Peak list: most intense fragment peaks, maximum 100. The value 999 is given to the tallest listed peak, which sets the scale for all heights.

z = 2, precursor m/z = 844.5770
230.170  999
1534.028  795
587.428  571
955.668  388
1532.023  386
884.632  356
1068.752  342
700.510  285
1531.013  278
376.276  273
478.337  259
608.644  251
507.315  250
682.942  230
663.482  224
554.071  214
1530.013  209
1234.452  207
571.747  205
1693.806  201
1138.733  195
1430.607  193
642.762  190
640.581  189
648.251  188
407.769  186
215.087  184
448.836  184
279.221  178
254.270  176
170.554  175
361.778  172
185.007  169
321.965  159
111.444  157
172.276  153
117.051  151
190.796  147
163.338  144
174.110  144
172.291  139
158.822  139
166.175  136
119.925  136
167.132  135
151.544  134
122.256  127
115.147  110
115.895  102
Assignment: [+229.1629]-K[+229.1629]ILAAIIMK[+229.1629]
P(correct): 0.99
Molecular formula: C71[13C]12H149N14[15N]3O16S | Monoisotopic mass: 1687.1403 Da | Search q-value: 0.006 | Residues whose order the peaks leave open: L3-A4
Marked peaks: 376.276 = y1 | 507.315 = y2 | 587.428 = b1 | 700.510 = b2 | 884.632 = b4 | 955.668 = b5 | 478.337 = b5^2 | 1068.752 = b6 | 230.170 = intact tag

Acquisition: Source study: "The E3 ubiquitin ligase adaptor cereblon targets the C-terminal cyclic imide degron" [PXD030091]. Organisms in this study: Homo sapiens and Bos taurus. Digestion of the proteins employed trypsin. Run on Orbitrap Fusion Lumos, fragmented with HCD.